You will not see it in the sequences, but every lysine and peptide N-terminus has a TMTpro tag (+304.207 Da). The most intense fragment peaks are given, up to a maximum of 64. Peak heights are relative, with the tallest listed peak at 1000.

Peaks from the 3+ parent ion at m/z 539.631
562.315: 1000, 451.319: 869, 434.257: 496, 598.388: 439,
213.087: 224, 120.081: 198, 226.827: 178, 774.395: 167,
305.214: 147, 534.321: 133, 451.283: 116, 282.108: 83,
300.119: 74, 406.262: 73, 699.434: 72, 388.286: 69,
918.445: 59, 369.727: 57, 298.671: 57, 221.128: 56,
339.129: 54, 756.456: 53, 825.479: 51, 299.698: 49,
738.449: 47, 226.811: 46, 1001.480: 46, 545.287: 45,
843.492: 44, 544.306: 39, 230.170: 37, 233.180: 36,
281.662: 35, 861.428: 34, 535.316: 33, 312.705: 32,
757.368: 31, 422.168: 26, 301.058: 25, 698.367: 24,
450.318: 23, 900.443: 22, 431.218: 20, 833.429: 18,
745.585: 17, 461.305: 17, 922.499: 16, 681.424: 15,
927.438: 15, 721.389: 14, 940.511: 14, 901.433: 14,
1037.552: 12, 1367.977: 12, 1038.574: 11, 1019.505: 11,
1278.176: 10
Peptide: EQPDSGTFK
Match confidence: very high
PTMs: only the fixed ones | Chemical formula: C59[13C]14H115N13[15N]4O23 | Calculated monoisotopic mass: 1615.8703 Da | Share of listed intensity explained: 82% | Backbone bonds with an ion: 7 of 8 | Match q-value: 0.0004
Matched peaks:
120.08 → Imm-F
213.09 → int PD
282.11 → int PDS-H2O
299.70 → y2^2
300.12 → int PDS
305.21 → cleaved tag
369.73 → y4-H2O^2
406.26 → a1
434.26 → b1
451.32 → y1
534.32 → a2
544.31 → b2-H2O
545.29 → b2-NH3
562.32 → b2
598.39 → y2
681.42 → y3-H2O
699.43 → y3
738.45 → y4-H2O
756.46 → y4
757.37 → b4-NH3
774.40 → b4
825.48 → y5-H2O
833.43 → a5
843.49 → y5
861.43 → b5
900.44 → b6-H2O
918.45 → b6
940.51 → y6-H2O
1001.48 → b7-H2O
1037.55 → y7-H2O

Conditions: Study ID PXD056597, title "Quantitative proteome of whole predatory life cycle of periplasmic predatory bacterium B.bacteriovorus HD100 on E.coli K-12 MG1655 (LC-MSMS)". Material from Bdellovibrio bacteriovorus HD100 was analysed. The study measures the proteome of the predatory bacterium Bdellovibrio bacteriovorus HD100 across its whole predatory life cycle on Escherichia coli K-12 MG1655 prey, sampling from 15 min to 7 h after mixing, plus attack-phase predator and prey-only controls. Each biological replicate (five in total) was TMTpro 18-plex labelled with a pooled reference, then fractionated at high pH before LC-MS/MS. Sample details: strain: HD100 and K-12 MG1655; material: cell pellet; genotype: wild type; medium: Ca/HEPES buffer. Digestion protease: trypsin. Instrument used: Orbitrap Fusion Lumos.